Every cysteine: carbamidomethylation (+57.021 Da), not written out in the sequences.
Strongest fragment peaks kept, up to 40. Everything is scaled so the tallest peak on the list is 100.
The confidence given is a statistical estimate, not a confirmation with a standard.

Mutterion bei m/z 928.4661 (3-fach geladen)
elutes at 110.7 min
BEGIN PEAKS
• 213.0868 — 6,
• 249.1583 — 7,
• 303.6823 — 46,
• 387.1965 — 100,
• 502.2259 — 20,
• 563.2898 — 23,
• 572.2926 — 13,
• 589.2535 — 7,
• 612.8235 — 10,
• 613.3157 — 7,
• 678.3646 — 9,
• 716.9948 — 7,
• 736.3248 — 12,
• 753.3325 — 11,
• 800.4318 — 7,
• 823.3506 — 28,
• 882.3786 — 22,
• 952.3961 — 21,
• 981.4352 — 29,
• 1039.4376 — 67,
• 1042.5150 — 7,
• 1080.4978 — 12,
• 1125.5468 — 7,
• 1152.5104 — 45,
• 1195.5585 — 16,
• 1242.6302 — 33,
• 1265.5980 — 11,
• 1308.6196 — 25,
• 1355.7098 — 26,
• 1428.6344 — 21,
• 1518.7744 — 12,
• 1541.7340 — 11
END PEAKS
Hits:
* VRTENISNQTVIYILSESFSDPDR (confidence 99%)
Mods: none | Calculated monoisotopic mass: 2782.3774 Da | Mass error: -0.3 ppm | Explained intensity: 74% | Bond coverage: 14 of 23 | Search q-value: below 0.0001 | Stretches of unproven order: V1-S7, N8-Q9, P22-R24
Annotation: 213.0868 is DP internal | 387.1965 is y3 | 502.2259 is y4 | 563.2898 is b10-H2O²⁺ | 572.2926 is b10²⁺ | 589.2535 is y5 | 612.8235 is b11-H2O²⁺ | 613.3157 is b11-NH3²⁺ | 678.3646 is b12²⁺ | 736.3248 is y6 | 800.4318 is b7 | 823.3506 is y7 | 952.3961 is y8 | 1039.4376 is y9 | 1042.5150 is b9 | 1125.5468 is b10-H2O | 1152.5104 is y10 | 1242.6302 is b11 | 1265.5980 is y11 | 1355.7098 is b12 | 1428.6344 is y12 | 1518.7744 is b13 | 1541.7340 is y13

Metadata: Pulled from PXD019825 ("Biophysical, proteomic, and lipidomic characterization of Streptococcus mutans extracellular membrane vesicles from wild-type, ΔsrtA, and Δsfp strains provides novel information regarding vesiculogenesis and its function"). The sample is from Streptococcus mutans serotype C. Sample details: material: cytoplasmic membrane; medium: Terleckyj defined medium; genotype: wild type. Proteins were subjected to digestion with trypsin. Instrument used: Q Exactive HF.